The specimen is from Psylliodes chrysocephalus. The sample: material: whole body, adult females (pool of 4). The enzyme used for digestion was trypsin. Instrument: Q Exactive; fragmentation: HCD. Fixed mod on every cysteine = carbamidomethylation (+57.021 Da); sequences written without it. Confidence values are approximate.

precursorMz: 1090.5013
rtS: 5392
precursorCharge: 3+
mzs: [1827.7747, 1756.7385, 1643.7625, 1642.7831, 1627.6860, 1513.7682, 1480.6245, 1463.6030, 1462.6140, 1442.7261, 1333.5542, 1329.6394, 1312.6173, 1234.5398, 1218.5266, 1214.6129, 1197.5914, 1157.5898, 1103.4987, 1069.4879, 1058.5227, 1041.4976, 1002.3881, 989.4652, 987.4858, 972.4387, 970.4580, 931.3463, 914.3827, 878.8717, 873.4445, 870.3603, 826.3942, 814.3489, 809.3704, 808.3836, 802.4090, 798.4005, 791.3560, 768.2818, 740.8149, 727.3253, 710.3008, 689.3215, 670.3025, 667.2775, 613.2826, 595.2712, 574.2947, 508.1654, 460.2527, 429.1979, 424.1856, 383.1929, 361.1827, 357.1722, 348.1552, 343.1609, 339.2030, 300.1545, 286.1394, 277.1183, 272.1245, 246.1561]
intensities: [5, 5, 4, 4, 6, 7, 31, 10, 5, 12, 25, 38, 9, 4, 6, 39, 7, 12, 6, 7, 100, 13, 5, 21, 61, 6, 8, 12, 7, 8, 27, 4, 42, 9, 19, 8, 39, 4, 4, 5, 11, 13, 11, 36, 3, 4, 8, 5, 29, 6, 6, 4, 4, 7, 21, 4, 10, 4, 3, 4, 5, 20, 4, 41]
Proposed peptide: VGPETENVYNDDFFEALDGVANALDNVDAR, 0.99
Modifications: none | Molecular formula: C141H209N37O53 | Theoretical neutral mass: 3268.4796 Da | Precursor mass error: +0.7 ppm | Explained intensity: 89% | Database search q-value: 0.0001 | From protein: E1 ubiquitin-activating enzyme (PSYICH_LOCUS677, A0A9P0CED6) | Location: 541-570 | Species: Psylliodes chrysocephalus | Precursor neutral mass: 3268.482 Da | Order not shown by the fragments: V1-E4, T5-E6, A29-R30
Fragment ions: y2 at 246.16, internal DGV at 272.12, internal FE at 277.12, internal LDG at 286.14, internal ALD at 300.15, internal ENV at 343.16, internal FEA at 348.16, y3 at 361.18, b4 at 383.19, internal FFE at 424.19, internal EALD at 429.20, y4 at 460.25, internal YNDD at 508.17, y5 at 574.29, b6-H2O at 595.27, b6 at 613.28, internal PETENV at 670.30, y6 at 689.32, b7-NH3 at 710.30, b7 at 727.33, a8 at 798.40, y7 at 802.41, b8-H2O at 808.38, b8-NH3 at 809.37, b8 at 826.39, y8 at 873.44, y9-NH3 at 970.46, b9-NH3 at 972.44, y9 at 987.49, b9 at 989.47, y10-NH3 at 1041.50, y10 at 1058.52, b10 at 1103.50, y11 at 1157.59, y12-NH3 at 1197.59, y12 at 1214.61, b11 at 1218.53, y13-NH3 at 1312.62, y13 at 1329.64, b12 at 1333.55, y14 at 1442.73, b13-H2O at 1462.61, b13-NH3 at 1463.60, b13 at 1480.62, y15 at 1513.77, b14 at 1627.69, b15 at 1756.74, b16 at 1827.77